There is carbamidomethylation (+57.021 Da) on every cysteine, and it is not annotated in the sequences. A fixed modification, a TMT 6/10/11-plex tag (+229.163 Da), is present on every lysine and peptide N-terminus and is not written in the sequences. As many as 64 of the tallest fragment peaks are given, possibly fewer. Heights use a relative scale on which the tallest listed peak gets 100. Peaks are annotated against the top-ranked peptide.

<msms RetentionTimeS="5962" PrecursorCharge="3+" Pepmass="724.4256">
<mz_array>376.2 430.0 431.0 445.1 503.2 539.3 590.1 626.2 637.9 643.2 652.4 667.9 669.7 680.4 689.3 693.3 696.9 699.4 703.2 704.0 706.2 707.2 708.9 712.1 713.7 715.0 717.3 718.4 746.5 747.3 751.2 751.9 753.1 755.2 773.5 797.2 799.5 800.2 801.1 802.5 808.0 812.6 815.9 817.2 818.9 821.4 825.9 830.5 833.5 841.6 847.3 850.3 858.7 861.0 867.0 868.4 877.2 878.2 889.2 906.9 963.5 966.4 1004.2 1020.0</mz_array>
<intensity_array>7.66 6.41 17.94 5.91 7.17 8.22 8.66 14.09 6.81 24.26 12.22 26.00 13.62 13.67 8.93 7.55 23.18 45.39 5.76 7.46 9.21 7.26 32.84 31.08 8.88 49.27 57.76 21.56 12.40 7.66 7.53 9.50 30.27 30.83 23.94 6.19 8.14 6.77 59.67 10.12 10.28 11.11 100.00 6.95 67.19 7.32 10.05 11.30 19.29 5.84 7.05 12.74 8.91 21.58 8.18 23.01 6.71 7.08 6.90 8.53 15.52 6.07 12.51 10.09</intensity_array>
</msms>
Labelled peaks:
708.9  b11²⁺
755.2  y4
773.5  b12²⁺
868.4  y5
626.2  y3
652.4  b10²⁺
808.0  b13-H2O²⁺
858.7  y13²⁺
539.3  y2
376.2  y1
503.2  y6²⁺
817.2  b13²⁺
966.4  b7
Putative IDs:
#1 LLPAGWVLSHLESYK - 0.99
Modifications: only the fixed ones | Calculated mass: 2170.2556 Da | Explained intensity: 17% | Bond coverage: 8 of 14 | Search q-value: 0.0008 | From protein: Cytochrome c oxidase subunit 8A, mitochondrial (Cox8a, Q64445) | Organism: Mus musculus | Observed mass: 2170.255 Da | Stretches of unproven order: L1-L2, P3-V7, L8-S9

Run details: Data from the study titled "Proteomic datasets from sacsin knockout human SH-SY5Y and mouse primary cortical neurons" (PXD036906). Taxonomy: Mus musculus. enzyme=trypsin. Fragmentation was done with CID. Fragment m/z values are accurate only to about 0.5.